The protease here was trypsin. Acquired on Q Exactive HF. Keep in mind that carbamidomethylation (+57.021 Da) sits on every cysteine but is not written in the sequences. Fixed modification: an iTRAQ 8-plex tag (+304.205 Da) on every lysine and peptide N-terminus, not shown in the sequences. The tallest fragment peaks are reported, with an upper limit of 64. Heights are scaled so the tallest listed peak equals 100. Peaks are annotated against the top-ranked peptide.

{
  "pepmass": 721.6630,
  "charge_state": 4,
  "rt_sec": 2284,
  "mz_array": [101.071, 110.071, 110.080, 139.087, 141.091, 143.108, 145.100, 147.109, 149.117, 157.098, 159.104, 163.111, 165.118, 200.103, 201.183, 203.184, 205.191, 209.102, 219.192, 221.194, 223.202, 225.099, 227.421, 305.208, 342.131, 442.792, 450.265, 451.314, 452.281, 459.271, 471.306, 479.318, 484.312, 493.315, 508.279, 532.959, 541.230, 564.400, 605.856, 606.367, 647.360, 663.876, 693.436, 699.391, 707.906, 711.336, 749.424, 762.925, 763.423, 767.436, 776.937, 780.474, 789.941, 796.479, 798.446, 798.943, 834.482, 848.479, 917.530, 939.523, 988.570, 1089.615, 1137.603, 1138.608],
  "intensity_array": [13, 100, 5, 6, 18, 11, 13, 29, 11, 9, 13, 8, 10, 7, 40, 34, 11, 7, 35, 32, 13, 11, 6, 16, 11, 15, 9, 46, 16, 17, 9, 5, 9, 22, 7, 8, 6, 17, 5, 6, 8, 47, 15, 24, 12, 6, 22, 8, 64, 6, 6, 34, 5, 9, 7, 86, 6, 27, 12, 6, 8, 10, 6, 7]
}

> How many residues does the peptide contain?
Residues: 18.

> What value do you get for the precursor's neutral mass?
Neutral mass = 4 × (m/z − 1.00728) = 2882.623 Da.

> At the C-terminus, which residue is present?
Lysine, symbol K.

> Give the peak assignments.
451.314: y1 +K
564.400: y2 +I
693.436: y3 +E
780.474: y4 +S
917.530: y5 +H
459.271: y5 2+
988.570: y6 +A
1089.615: y7 +T
452.281: b1 +F
442.792: b2 2+ +K
493.315: b3 2+ +T
606.367: b5 2+ +PE
663.876: b6 2+ +D
699.391: b7 2+ +A
763.423: b8 2+ +Q
798.943: b9 2+ +A
848.479: b10 2+ +V
450.265: y5-H2O 2+
484.312: b3-H2O 2+
789.941: b9-H2O 2+
939.523: b12-H2O 2+
200.103: AQ internal
209.102: AH internal
225.099: HS internal
342.131: PED internal
101.071: immonium Q
110.071: immonium H

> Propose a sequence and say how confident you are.
FKTPEDAQAVVTAHSEIK - 99%

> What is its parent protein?
La-related protein 7 (A0A452EJ43), residues 431 to 448; it is shared, with other genes numbering 2.

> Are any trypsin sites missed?
1 missed: after K2.

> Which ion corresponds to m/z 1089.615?
The peak at m/z 1089.615 is the ion y7, which here means the last 7 residues (TAHSEIK), charge 1+.